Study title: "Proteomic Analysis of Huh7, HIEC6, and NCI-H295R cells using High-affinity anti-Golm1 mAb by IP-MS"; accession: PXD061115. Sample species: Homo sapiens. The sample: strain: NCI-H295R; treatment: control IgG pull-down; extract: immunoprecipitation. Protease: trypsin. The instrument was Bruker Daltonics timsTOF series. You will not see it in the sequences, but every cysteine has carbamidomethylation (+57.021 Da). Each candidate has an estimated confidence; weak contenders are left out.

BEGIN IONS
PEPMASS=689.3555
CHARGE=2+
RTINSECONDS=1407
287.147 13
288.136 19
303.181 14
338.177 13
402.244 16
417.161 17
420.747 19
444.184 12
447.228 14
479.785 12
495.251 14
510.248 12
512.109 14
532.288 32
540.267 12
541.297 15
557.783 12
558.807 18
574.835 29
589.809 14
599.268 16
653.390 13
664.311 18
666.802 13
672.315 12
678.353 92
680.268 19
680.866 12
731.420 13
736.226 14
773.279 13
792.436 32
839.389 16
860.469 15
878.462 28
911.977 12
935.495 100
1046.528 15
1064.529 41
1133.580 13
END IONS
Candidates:
1) EALEGSLFEVQR | firm
Elemental formula: C60H96N16O21; Intensity explained: 39%; Species: Homo sapiens; Precursor neutral mass: 1376.696 Da
Marked peaks: y8 935.50, y5 678.35, y9 1064.53, y7 878.46, y3 402.24, y9-H2O 1046.53, y7-H2O 860.47, y2 303.18